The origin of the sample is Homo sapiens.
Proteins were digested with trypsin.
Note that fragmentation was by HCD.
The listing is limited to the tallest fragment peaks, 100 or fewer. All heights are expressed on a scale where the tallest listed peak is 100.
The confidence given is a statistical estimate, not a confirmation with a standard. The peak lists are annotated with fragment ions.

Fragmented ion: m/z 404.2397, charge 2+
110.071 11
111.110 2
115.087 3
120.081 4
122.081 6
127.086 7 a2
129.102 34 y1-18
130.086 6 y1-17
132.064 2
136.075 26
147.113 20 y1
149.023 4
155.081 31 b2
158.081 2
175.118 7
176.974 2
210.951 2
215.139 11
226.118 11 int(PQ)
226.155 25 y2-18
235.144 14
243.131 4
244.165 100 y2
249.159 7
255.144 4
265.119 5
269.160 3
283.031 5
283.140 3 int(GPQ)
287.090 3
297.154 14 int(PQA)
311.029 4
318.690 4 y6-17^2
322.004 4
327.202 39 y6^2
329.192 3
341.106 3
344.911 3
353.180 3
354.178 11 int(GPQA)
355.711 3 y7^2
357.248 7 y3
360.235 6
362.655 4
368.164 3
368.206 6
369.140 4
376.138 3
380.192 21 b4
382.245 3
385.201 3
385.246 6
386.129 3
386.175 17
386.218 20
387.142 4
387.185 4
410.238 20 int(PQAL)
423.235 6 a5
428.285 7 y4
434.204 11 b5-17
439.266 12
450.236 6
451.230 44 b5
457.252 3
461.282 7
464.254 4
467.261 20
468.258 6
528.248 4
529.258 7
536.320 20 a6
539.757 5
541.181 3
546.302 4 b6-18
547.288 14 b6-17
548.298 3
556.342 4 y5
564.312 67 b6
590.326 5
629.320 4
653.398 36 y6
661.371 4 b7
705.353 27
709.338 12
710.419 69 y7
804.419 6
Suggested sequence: PGPQALPK (secure)
Mods: none; Formula: C37H62N10O10; Error: -0.2 ppm; Backbone bonds with an ion: 7 of 7; Species: Homo sapiens; Residues whose order the peaks leave open: none